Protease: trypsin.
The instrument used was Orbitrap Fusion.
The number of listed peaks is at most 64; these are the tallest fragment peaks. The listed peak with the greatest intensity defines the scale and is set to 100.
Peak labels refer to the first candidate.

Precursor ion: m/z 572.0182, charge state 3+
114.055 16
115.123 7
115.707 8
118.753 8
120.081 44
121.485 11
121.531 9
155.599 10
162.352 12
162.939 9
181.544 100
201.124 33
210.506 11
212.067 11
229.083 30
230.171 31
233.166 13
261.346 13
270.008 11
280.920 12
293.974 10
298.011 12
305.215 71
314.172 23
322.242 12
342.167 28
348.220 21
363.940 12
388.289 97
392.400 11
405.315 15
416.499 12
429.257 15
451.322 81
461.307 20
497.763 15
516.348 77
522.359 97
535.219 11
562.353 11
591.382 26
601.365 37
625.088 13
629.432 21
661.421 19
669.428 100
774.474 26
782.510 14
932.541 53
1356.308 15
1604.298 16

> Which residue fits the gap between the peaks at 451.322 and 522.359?
The gap amounts to 71.037; the matching residue is alanine (A) at residue mass 71.037.

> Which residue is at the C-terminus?
K = lysine.

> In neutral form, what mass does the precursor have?
The m/z less the proton mass (1.00728), all multiplied by 3, is 1713.033 Da.

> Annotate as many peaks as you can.
451.322 is y1 | 522.359 is y2 | 669.428 is y3 | 782.510 is y4 | 114.055 is b1 | 229.083 is b2 | 342.167 is b3 | 774.474 is b4 | 932.541 is b6 | 429.257 is b5-H2O^2 | 314.172 is a3 | 591.382 is internal K[TMTpro]TG | 661.421 is internal DIK[TMTpro] | 120.081 is imm. F | 305.215 is intact tag

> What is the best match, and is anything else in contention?
[Acetyl]-ADIK[TMTpro]TGIFAK[TMTpro] (high)

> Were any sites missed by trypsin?
Missed cleavages: 1; C-terminal to K4.

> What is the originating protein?
Amphiphysin (Amph, Q7TQF7), residues 2 to 11.